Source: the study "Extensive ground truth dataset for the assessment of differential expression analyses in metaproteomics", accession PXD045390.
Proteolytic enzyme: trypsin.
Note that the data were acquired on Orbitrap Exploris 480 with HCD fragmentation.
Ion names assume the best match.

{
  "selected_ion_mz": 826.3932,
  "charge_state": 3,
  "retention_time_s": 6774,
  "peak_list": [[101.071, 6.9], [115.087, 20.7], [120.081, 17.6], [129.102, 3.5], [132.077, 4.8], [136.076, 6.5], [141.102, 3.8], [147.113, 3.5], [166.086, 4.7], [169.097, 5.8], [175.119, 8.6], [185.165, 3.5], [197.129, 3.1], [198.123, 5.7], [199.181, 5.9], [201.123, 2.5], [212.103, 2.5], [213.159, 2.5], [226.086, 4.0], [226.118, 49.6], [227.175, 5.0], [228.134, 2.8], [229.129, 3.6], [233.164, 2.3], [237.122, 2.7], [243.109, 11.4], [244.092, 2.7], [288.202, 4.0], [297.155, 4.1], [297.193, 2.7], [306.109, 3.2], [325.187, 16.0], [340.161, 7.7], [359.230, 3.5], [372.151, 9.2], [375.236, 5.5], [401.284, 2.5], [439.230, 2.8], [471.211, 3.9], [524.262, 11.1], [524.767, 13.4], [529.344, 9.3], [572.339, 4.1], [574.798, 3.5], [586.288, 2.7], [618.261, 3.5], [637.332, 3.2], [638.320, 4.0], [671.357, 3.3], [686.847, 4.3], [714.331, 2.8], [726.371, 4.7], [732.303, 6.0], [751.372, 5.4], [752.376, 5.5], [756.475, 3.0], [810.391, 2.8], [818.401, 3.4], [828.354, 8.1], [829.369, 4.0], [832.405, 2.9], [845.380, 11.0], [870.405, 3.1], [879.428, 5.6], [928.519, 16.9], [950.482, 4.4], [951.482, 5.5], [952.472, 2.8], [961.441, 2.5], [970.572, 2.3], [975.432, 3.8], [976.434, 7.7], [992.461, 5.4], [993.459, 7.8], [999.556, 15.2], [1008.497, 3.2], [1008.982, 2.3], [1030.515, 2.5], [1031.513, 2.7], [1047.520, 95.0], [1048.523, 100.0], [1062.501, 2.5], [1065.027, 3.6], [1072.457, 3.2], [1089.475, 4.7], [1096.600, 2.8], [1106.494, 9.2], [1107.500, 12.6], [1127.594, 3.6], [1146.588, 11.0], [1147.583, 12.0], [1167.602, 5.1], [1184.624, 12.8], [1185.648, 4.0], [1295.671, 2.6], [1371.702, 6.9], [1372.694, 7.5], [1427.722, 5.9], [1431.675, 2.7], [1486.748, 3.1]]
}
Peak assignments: {"1048.52": "y9 M+1", "1047.52": "y9", "120.08": "Imm-F", "325.19": "internal PQV", "524.77": "y9^2+ M+1", "1107.50": "b9 M+1", "1147.58": "y10 M+1", "243.11": "b2", "524.26": "y9^2+", "845.38": "b7", "1146.59": "y10", "372.15": "b3", "1106.49": "b9", "175.12": "y1", "828.35": "b7-NH3", "340.16": "internal NPQ", "1372.69": "y12 M+1", "101.07": "Imm-Q", "1371.70": "y12", "732.30": "b6", "879.43": "y7", "375.24": "y3", "751.37": "y6", "992.46": "b8", "1089.48": "b9-NH3", "950.48": "y8", "297.16": "internal PAQ", "288.20": "y2", "226.09": "b2-NH3", "471.21": "b4", "975.43": "b8-NH3", "618.26": "b5", "637.33": "y5", "439.23": "internal NPQV", "237.12": "y4-NH3^2+"}
Suggested sequence: NQEVM[Oxidation]NLFNPQVPAQNFDSIR (probable, 90%)
Precursor mass error: -9.2 ppm | Matched intensity: 56% | Bonds covered: 17 of 20 | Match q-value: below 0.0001 | Stretches of unproven order: N1-Q2, P10-Q11, F17-D18